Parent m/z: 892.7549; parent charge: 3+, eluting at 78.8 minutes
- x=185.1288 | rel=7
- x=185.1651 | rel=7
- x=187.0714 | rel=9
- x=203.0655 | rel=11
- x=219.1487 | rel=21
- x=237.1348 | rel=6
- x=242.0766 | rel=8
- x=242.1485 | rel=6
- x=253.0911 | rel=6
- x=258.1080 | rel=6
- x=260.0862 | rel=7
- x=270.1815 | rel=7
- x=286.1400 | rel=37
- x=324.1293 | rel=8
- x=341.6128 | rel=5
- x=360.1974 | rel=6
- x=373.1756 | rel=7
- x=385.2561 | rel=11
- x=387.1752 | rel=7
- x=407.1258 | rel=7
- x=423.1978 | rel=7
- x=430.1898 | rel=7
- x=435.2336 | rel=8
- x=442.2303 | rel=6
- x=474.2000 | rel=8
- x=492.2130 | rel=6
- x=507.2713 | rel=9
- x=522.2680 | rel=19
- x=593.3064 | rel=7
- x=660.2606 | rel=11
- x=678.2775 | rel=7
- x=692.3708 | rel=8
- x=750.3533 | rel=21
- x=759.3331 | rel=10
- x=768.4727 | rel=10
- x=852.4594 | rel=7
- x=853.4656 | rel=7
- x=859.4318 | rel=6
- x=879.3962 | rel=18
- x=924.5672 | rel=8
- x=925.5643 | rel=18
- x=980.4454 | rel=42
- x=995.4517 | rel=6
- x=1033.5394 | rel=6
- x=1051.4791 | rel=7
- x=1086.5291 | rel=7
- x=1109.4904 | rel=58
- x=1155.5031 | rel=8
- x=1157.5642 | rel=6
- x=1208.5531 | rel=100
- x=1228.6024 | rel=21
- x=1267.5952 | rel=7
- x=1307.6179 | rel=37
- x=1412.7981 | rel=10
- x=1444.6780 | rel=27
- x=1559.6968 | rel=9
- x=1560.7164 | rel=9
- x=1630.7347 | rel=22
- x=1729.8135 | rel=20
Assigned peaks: y3 +NAR (360.1974), y4 +F (507.2713), y6 +NE (750.3533), y7 +E (879.3962), y8 +T (980.4454), y9 +E (1109.4904), y10 +V (1208.5531), y11 +V (1307.6179), y12 +H (1444.6780), y13 +D (1559.6968), y14 +A (1630.7347), y15 +V (1729.8135), b3 +VAD (286.1400), b4 +S (373.1756), b5 +G (430.1898), b7 +M[+15.9949]T (678.2775), b7-H2O (660.2606), b8-H2O (759.3331), AD internal (187.0714), DS internal (203.0655), HV internal (237.1348), DSG-H2O internal (242.0766), DH internal (253.0911), DSG internal (260.0862), VAV internal (270.1815), ADH internal (324.1293), DSGM[+15.9949] internal (407.1258), VADH internal (423.1978)
Ranking: {"VADSGM[+15.9949]TVAVVADHVVETENEFNAR": "99%"}
Modified residues: oxidation on M6; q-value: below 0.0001

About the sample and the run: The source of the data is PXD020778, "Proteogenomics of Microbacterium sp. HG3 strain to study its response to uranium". The sample comes from Microbacterium sp. Sample conditions: strain: HG3. Protein cleavage by trypsin. These spectra were measured on Q Exactive HF.